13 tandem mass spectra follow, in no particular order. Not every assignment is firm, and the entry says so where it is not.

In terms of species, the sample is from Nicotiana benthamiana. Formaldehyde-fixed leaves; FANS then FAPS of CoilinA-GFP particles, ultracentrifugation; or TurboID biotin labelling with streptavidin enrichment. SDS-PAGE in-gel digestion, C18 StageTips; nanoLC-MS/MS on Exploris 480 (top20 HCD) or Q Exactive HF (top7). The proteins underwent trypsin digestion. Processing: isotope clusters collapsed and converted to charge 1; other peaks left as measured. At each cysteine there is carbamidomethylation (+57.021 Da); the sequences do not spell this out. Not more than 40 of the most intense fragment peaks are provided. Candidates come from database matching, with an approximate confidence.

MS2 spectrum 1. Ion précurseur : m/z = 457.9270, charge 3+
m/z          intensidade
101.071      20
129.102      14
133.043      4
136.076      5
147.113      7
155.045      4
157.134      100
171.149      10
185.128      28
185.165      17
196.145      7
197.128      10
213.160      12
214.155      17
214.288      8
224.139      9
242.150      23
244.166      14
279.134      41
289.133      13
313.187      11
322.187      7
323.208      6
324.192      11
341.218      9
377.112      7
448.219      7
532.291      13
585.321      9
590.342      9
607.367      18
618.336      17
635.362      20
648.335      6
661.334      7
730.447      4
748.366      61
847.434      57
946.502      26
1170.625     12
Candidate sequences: {"ALQLVVSECKPK": 0.99}
Annotated peaks:
a2: 157.13
y6: 748.37
y7: 847.43
b2: 185.13
y8: 946.50
int(LQ): 242.15
imm Q: 101.07
int(LQ-CO): 214.16
int(LV-CO): 185.17
y1-H2O: 129.10
y2: 244.17
int(CK): 289.13
y4: 532.29
int(LV): 213.16
y10-NH3: 1170.63
b3: 313.19
y10-H2O^2: 585.32
int(QLV): 341.22
y1: 147.11
int(SEC): 377.11
y5: 661.33
imm C(cam): 133.04

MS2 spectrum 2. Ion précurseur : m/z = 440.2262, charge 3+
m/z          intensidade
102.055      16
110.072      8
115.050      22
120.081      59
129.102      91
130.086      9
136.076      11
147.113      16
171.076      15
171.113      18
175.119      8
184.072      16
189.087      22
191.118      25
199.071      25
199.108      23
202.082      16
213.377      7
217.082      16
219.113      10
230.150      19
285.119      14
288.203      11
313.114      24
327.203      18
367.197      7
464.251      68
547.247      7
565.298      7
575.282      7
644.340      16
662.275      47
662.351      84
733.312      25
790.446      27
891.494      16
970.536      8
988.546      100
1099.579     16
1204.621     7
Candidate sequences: {"GGSEPTKPTPGYK": 0.99}
Annotated peaks:
y9: 988.55
y1-H2O: 129.10
y6: 662.35
y4: 464.25
y7: 790.45
int(SE-H2O): 199.07
b4-H2O: 313.11
int(PT): 199.11
b2: 115.05
int(SE-CO): 189.09
int(TK): 230.15
int(PT-CO): 171.11
int(PTK): 327.20
y10-H2O: 1099.58
b3: 202.08
imm E: 102.06
int(SE): 217.08
b3-H2O: 184.07
y6-H2O: 644.34
y8: 891.49
y1: 147.11
imm Y: 136.08
y1-NH3: 130.09
y9-H2O: 970.54
y11: 1204.62
y3: 367.20
y5: 565.30

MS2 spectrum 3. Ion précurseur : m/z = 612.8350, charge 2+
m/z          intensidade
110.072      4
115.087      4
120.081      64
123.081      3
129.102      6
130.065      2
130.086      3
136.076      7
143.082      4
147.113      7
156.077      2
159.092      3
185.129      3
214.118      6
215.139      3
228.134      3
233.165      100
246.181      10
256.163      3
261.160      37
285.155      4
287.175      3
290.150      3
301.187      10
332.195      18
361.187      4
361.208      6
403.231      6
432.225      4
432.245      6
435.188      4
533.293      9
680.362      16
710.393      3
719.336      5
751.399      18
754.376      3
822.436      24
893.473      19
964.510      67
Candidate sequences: {"FIAAAAFTADVK": 0.99}
Annotated peaks:
a2: 233.17
y10: 964.51
imm F: 120.08
b2: 261.16
y8: 822.44
y9: 893.47
b3: 332.20
y7: 751.40
y6: 680.36
y2: 246.18
y5: 533.29
y1: 147.11
y1-H2O: 129.10
int(AAA): 214.12
y3: 361.21
y4: 432.25
b4: 403.23
int(AAAF): 361.19
int(AAAA): 285.16
int(AA): 143.08
int(FTAD): 435.19
int(AA-CO): 115.09
int(AAF): 290.15
int(IA): 185.13
y1-NH3: 130.09

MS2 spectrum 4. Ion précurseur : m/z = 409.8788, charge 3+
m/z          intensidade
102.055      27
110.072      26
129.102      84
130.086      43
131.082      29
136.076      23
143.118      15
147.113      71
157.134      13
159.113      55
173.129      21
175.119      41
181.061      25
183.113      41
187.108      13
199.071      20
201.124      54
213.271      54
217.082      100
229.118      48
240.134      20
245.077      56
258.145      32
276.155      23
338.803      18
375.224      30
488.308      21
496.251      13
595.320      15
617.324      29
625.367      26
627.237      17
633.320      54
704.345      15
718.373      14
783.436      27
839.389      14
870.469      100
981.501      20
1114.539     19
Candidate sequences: {"IDESGTHIVEK": 0.99}
Annotated peaks:
y8: 870.47
y1-H2O: 129.10
y1: 147.11
a2: 201.12
b2: 229.12
y1-NH3: 130.09
y2-H2O: 258.15
y3: 375.22
imm E: 102.06
y7: 783.44
imm H: 110.07
y5: 625.37
y2: 276.16
y4: 488.31
y9-H2O: 981.50
y10: 1114.54

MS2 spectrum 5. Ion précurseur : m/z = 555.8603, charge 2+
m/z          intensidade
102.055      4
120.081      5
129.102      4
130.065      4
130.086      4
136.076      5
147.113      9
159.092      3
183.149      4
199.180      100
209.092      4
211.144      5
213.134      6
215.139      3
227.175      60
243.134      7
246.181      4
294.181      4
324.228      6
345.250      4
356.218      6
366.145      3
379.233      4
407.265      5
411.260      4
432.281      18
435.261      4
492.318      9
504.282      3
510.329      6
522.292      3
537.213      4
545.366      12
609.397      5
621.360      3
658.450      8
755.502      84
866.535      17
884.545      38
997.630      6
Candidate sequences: {"ELPLSVLLVK": 0.75, "ELLPSVLLVK": 0.15}
Two adjacent residues could be the other way round.
Annotated peaks, assuming the first:
y1: 147.11
y6: 658.45
b2: 243.13
y2: 246.18
y1-NH3: 130.09
a1: 102.06
y1-H2O: 129.10
b4-H2O: 435.26
b6-H2O: 621.36
b5-H2O: 522.29
a2: 215.14

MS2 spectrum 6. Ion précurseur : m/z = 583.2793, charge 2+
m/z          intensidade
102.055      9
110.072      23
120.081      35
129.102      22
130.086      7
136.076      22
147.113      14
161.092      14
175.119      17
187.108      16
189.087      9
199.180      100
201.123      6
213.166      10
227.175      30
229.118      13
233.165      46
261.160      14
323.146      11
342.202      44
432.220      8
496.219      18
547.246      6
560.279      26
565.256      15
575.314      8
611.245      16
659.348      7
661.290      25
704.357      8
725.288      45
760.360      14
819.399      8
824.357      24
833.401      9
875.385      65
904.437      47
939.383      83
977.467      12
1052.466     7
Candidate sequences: {"LLDVNDSM[Oxidation]SR": 0.99}
Annotated peaks:
a2: 199.18
y8: 939.38
y8-CH4SO: 875.39
y6: 725.29
b3: 342.20
b2: 227.18
y6-CH4SO: 661.29
y7: 824.36
y4: 496.22
y1: 175.12
y5: 611.25
y7-CH4SO: 760.36
int(LD): 229.12
y4-CH4SO: 432.22
y9: 1052.47
int(LD-CO): 201.12
y5-CH4SO: 547.25

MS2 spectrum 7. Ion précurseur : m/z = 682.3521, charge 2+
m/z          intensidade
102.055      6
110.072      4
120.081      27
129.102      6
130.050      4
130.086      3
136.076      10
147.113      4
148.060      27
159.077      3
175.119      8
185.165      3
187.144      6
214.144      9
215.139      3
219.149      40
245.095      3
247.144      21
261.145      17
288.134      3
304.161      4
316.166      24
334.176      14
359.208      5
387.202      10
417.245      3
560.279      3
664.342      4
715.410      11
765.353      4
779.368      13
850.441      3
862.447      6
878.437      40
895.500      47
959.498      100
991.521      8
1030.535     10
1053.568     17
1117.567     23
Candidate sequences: {"VFSAPM[Oxidation]GQILER": 0.90}
Annotated peaks:
y8: 959.50
y8-CH4SO: 895.50
a2: 219.15
imm F: 120.08
b3-H2O: 316.17
y10: 1117.57
b2: 247.14
y10-CH4SO: 1053.57
b3: 334.18
y6: 715.41
b4-H2O: 387.20
y9: 1030.54
y1: 175.12
y7: 862.45
imm E: 102.06
y2: 304.16
int(PM[Oxidation]): 245.10
y3: 417.25
int(SA): 159.08

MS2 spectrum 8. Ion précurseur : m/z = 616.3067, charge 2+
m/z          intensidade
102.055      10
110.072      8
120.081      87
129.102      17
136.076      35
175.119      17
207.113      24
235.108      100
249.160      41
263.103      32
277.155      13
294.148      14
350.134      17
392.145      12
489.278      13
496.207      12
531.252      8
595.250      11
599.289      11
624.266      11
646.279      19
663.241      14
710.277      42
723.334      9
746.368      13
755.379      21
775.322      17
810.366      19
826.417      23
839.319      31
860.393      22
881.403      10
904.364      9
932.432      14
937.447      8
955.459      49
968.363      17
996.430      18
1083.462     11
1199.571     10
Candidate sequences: {"YIEAGVSEHAR": 0.99}
Annotated peaks:
y9: 955.46
a2: 249.16
imm Y: 136.08
y8: 826.42
y7: 755.38
y1: 175.12
b2: 277.16
y5: 599.29
imm E: 102.06
y9-H2O: 937.45
imm H: 110.07

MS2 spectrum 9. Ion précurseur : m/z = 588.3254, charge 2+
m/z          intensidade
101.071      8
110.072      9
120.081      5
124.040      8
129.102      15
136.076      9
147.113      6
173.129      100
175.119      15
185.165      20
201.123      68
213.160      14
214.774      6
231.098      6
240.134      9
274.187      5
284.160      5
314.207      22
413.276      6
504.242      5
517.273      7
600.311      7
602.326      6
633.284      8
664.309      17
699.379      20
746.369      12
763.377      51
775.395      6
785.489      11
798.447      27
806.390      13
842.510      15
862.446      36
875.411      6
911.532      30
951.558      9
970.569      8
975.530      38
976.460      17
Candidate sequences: {"TVIVVM[Oxidation]NEVR": 0.99}
Annotated peaks:
a2: 173.13
b2: 201.12
y6: 763.38
y8: 975.53
y7: 862.45
y8-CH4SO: 911.53
y7-CH4SO: 798.45
b3: 314.21
int(VI-CO): 185.17
y6-CH4SO: 699.38
y5: 664.31
y1: 175.12
int(VI): 213.16
y4: 517.27
y5-CH4SO: 600.31
b4: 413.28
y2: 274.19

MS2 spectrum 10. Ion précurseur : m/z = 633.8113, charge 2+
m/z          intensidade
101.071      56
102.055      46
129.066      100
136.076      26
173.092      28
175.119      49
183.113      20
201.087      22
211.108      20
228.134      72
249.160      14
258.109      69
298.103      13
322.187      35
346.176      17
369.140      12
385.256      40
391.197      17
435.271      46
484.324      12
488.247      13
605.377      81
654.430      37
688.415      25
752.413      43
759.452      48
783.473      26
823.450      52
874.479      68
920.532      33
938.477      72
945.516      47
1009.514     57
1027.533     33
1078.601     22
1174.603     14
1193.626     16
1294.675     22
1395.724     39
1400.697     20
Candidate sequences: {"GAEADAM[Oxidation]GLLFR": 0.99}
Annotated peaks:
b2: 129.07
y5: 605.38
y8: 938.48
b3: 258.11
y8-CH4SO: 874.48
y9: 1009.51
a2: 101.07
y7: 823.45
y1: 175.12
y7-CH4SO: 759.45
y9-CH4SO: 945.52
y3: 435.27
imm E: 102.06
y6: 752.41
y2: 322.19
int(AE-CO): 173.09
y6-CH4SO: 688.42
int(AE): 201.09

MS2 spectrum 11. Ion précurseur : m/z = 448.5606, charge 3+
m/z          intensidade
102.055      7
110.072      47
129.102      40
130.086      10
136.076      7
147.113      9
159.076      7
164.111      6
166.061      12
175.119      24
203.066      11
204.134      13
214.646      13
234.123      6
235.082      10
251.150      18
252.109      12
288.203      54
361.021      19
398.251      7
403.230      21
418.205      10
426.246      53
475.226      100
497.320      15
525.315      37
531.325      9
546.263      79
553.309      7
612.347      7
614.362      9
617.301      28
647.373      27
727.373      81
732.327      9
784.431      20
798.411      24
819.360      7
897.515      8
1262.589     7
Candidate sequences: {"RPTAVSDAAGNER": 0.99}
Annotated peaks:
y4: 475.23
b7: 727.37
y5: 546.26
b4: 426.25
b5: 525.32
y6: 617.30
y1: 175.12
b8: 798.41
a5: 497.32
int(SD): 203.07
y3: 418.21
y7: 732.33
y8: 819.36
b6: 612.35
a4: 398.25
imm E: 102.06

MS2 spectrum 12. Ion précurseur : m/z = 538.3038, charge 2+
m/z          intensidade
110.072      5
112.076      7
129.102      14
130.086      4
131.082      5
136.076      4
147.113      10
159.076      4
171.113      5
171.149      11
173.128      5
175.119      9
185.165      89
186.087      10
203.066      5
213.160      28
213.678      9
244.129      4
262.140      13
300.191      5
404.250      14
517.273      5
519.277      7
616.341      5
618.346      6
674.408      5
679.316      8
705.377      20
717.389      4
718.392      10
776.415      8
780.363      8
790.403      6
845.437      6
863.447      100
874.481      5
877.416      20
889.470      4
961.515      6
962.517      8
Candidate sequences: {"LVSASVDGTVK": 0.99}
Annotated peaks:
y9: 863.45
a2: 185.17
b2: 213.16
y7: 705.38
y1-H2O: 129.10
y4: 404.25
y1: 147.11
y8: 776.42
y10: 962.52
y5: 519.28
y9-H2O: 845.44
y6: 618.35
b3: 300.19
int(SA-CO): 131.08
int(SA): 159.08
y1-NH3: 130.09

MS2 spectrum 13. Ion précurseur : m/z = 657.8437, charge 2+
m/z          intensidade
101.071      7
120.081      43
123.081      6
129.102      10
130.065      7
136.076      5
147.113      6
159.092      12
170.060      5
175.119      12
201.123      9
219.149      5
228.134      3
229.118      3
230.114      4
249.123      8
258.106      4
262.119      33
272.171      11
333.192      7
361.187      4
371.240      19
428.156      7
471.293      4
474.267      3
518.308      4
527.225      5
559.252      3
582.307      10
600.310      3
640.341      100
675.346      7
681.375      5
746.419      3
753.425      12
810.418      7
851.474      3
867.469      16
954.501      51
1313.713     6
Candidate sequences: {"GGFVSNLPGDVPR": 0.99}
Annotated peaks:
y6: 640.34
y9: 954.50
imm F: 120.08
b3: 262.12
y3: 371.24
y8: 867.47
y7: 753.43
y1: 175.12
y2: 272.17
b7: 675.35
a4: 333.19
b4: 361.19
int(NL): 228.13